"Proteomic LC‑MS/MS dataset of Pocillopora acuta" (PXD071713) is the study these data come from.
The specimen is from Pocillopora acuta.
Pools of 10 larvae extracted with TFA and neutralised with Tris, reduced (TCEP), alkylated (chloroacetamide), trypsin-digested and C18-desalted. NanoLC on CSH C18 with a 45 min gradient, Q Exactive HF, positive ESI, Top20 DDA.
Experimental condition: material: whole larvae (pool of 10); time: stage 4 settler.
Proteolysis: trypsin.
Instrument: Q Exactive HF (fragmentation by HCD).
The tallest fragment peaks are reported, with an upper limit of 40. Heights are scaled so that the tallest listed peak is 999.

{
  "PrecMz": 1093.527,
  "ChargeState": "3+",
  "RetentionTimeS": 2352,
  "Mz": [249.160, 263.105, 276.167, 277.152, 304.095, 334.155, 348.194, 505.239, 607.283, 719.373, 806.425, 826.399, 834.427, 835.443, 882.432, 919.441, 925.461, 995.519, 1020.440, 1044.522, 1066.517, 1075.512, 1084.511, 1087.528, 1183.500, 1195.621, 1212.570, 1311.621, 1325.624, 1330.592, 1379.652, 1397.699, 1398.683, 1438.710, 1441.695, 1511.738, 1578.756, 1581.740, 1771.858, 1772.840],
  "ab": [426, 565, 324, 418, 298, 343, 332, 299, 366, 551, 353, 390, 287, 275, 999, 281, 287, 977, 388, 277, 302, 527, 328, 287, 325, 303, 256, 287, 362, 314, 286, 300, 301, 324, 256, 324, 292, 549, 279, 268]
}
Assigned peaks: 276.167 y2 +TR, 505.239 y4 +ND, 719.373 y6 +TI, 882.432 y7 +Y, 995.519 y8 +I, 1195.621 y10 +TV, 1397.699 y12 +SD, 1511.738 y13 +N, 919.441 y16++ +PTQ, 277.152 b2 +YL, 348.194 b3 +A, 1044.522 b10, 1441.695 b13 +YM[+15.9949]S, 826.399 b8-H2O, 249.160 a2, 1087.528 precursor-H2O+++
ID: YLAIDPNGTVYM[+15.9949]SPTQNSDTVIYTINDTR
Confidence: very likely, 90%
Other possibilities: -
Mods: oxidation on M12 | Theoretical neutral mass: 3277.5449 Da | Bonds covered: 12 of 28 | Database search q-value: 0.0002 | Precursor neutral mass: 3277.559 Da | Order not shown by the fragments: Y1-L2, I4-V10, Y11-S13, P14-Q16, S18-D19, T20-V21, T24-I25, N26-D27, T28-R29